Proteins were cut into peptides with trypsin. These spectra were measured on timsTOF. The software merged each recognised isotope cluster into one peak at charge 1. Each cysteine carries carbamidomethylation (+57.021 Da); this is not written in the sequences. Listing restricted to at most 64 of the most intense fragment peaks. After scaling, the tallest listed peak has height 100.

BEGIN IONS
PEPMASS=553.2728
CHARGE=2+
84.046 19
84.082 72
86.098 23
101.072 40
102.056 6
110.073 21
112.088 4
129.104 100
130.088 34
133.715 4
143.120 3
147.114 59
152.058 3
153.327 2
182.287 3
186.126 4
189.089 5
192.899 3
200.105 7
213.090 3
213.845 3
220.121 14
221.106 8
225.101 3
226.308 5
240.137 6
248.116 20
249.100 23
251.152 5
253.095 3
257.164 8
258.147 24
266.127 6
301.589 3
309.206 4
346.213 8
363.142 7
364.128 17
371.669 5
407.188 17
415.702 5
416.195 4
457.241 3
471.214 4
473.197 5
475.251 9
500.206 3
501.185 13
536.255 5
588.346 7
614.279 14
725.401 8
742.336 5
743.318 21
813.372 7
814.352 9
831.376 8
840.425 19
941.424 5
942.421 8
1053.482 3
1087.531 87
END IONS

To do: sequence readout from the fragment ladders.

In neutral form, the 2+ precursor at m/z 553.2728 has a mass of 1104.531 Da.

y series read C-terminus first; origin at water plus a proton (19.018):
y1 147.114: +128.096 = K
y3 346.213: +199.099 = perhaps A + Q (order unknown)
y4 475.251: +129.038 = E
y5 588.346: +113.095 = L/I
y6 725.401: +137.055 = H
y7 840.425: +115.024 = D
Intact peptide (MH+) less the final y ion: 265.11 = perhaps H + Q (order unknown)

b ions: N-terminus first, starting mass one proton (1.007):
b2 266.127: +265.120 = perhaps H + Q (order unknown)
b(n) 831.376: +565.249 = unidentified residues
Remaining mass between the last b ion and MH+ - H2O: 256.15 = perhaps K + Q (order unknown)

The complement of y 346.213 lies 71.04 from b 831.376: A
The complement of y 147.114 lies 128.06 from b 831.376: Q

Result: [265.120 Da]DHLEAQK, incomplete where a mass is shown. Any L could be I.

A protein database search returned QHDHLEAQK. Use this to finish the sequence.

Gap 265.120 -> QH (265.117)
Whole peptide: calculated 1104.531 Da, measured 1104.531.

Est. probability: 99%
Labelled peaks: Imm-E-H2O (84.046), Imm-K-NH3 (84.082), Imm-L/I (86.098), a1 (101.072), Imm-E (102.056), Imm-H (110.073), y1-H2O (129.104), y1-NH3 (130.088), y1 (147.114), internal AQ (200.105), internal HD-CO (225.101), b2-H2O (248.116), b2-NH3 (249.100), internal HL (251.152), internal HD (253.095), y2-H2O (257.164), y2-NH3 (258.147), b2 (266.127), y3 (346.213), b3-H2O (363.142), b3-NH3 (364.128), b6-H2O 2+ (371.669), b7-H2O 2+ (407.188), b7 2+ (416.195), y4-H2O (457.241), b8-H2O 2+ (471.214), y4 (475.251), b4-H2O (500.206), b4-NH3 (501.185), y5 (588.346), b5-NH3 (614.279), y6 (725.401), b6-H2O (742.336), b6-NH3 (743.318), b7-H2O (813.372), b7-NH3 (814.352), b7 (831.376), y7 (840.425), b8-H2O (941.424), b8-NH3 (942.421)